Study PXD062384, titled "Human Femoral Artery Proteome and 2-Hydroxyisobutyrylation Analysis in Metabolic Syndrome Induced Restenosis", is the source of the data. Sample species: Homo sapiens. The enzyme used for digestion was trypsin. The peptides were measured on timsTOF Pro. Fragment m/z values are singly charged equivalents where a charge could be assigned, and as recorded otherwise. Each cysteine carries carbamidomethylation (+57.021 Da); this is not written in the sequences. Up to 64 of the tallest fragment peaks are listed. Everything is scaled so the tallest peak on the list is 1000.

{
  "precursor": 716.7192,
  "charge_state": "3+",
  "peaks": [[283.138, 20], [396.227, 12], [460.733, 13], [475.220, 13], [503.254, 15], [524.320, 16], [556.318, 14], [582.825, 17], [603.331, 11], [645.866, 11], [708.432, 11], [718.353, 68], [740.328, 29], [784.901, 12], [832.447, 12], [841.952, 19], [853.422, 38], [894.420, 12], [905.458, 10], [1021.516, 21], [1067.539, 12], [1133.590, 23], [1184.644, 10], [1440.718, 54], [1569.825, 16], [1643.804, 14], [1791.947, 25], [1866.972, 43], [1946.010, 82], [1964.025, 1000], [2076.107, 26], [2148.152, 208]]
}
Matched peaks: no ion series assigned
Shortlist: no confident match
Neutral mass: 2147.136 Da